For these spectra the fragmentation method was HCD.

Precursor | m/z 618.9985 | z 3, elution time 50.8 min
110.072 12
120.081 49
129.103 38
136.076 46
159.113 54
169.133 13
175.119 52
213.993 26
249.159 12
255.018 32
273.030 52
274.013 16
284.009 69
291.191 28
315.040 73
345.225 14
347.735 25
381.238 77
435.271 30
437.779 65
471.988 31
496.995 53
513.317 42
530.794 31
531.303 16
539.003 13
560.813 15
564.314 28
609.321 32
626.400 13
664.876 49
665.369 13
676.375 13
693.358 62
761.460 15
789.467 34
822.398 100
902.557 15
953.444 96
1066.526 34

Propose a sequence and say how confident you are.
{"RIKDYLLMEEEFIR": 0.99}

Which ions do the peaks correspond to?
- y6, 822.40
- y7, 953.44
- y5, 693.36
- y1, 175.12
- imm(F), 120.08
- imm(Y), 136.08
- b4, 513.32
- y8, 1066.53
- b6, 789.47
- y3, 435.27
- y4, 564.31
- b7, 902.56
- b5, 676.38

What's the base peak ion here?
What appears at m/z 822.398 is y6, namely the last 6 residues (EEEFIR), charge 1+.

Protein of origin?
26S proteasome regulatory subunit 4 (PSMC1, P62191), residues 67 to 80.

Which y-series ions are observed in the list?
y1, y3, y4, y5, y6, y7 and y8.